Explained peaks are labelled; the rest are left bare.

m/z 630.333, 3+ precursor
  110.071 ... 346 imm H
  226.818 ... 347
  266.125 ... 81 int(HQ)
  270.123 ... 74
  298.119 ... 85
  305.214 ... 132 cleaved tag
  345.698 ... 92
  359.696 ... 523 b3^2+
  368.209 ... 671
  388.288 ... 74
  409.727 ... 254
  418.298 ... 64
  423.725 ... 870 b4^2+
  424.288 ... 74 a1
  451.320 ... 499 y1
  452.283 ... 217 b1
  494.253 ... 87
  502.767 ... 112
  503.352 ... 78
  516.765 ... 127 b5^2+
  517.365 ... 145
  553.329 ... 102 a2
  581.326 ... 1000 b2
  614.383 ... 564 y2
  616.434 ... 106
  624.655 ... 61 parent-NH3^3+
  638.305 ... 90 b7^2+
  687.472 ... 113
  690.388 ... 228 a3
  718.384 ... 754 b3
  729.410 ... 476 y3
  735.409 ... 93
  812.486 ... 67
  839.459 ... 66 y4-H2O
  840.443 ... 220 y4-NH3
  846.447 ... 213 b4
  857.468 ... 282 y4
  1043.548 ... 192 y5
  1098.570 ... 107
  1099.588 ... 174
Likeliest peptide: (tmtpro)-FEHQWQDYK(tmtpro) (high, 99%)
Chemical formula: C76[13C]14H127N17[15N]4O23 | Intensity explained: 72% | Bonds covered: 8 of 8 | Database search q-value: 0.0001 | Protein's organism: Bdellovibrio bacteriovorus | Measured neutral mass: 1887.977 Da | Order taken from the database: none

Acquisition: Sample species: Bdellovibrio bacteriovorus HD100. Recorded for this sample: strain: HD100 and K-12 MG1655; material: cell pellet; genotype: wild type; medium: Ca/HEPES buffer. Cleaved with trypsin. Source instrument: Orbitrap Fusion Lumos.